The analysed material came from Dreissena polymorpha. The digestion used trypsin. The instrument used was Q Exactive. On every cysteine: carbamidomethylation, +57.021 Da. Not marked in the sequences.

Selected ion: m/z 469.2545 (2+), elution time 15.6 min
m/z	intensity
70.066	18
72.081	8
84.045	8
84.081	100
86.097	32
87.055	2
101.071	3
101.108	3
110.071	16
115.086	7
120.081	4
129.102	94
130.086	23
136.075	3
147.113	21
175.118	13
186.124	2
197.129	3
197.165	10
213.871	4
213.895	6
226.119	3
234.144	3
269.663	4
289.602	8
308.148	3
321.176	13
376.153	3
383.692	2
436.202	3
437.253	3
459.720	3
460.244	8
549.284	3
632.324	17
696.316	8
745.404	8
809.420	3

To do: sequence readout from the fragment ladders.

The neutral mass of the precursor (m/z 469.2545, 2+) is 936.494 Da.

Take water plus a proton (19.018) as the start and read the y series from the C-terminus:
y1 147.113: +128.095 = K
y2 234.144: +87.031 = S
y3 321.176: +87.032 = S
y4 436.202: +115.026 = D
y5 549.284: +113.082 = L/I
y6 696.316: +147.032 = M(+15.99)
Last y ion to MH+: 241.19 = a gap (could be K + L/I, in either order)

Reading, N- to C-terminus: [241.19]M[Oxidation]LDSSK (unresolved stretches are given as masses). Each L may be isoleucine.

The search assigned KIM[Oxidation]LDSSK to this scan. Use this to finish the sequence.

KI accounts for the 241.19 gap (calc. 241.179).
Total: 936.495 Da calculated, 936.494 Da from the precursor.

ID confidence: very strong, 99%
Matched peaks:
y1	147.113
y2	234.144
y3	321.176
y4	436.202
y5	549.284
y6	696.316
y1-H2O	129.102
y1-NH3	130.086
y6-CH4SO	632.324
y7-CH4SO	745.404
a1	101.108
precursor-CH4SO 2+	437.253
precursor-H2O 2+	460.244
internal-M[Oxidation]LD	376.153
immonium K-NH3	84.081
immonium L/I	86.097